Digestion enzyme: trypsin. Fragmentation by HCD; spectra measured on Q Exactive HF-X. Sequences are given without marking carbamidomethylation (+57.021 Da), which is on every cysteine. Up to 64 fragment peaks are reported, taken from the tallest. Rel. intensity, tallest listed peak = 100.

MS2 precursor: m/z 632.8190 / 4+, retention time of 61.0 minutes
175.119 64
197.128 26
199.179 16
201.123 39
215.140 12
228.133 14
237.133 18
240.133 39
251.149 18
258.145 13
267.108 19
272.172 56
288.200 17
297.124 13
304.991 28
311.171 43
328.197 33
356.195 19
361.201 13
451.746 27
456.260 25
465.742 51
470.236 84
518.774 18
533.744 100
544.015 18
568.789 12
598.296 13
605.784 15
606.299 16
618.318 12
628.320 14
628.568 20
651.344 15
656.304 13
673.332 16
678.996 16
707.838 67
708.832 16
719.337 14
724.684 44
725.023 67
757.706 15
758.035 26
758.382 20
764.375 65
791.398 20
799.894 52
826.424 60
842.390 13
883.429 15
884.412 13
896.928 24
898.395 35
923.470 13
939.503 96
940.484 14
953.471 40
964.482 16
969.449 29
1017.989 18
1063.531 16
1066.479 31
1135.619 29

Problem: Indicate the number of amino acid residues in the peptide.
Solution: The peptide is 22 residues long.

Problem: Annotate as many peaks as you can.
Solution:
| m/z | ion |
|---|---|
| 175.119 | y1 +R |
| 758.382 | y6 |
| 605.784 | y9++ +WHE |
| 707.838 | y11++ +GF |
| 764.375 | y12++ +L |
| 799.894 | y13++ +A |
| 896.928 | y15++ +GH |
| 598.296 | y15+++ |
| 953.471 | y16++ +I |
| 1017.989 | y17++ +E |
| 678.996 | y17+++ |
| 724.684 | y18+++ +H |
| 757.706 | y19+++ +V |
| 258.145 | b3 +GTV |
| 465.742 | b9++ |
| 240.133 | b3-H2O |
| 628.320 | precursor-H2O++++ |
| 628.568 | precursor-NH3++++ |
| 725.023 | y18+++ M+1 |
| 758.035 | y19+++ M+1 |

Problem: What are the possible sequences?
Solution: GTVVHEIGHALGFWHEQSRPDR (secure, 99%)

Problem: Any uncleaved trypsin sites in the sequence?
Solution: Count: 0.

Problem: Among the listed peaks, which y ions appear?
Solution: y1, y6, y9, y11, y12, y13, y15, y16, y17, y18 and y19.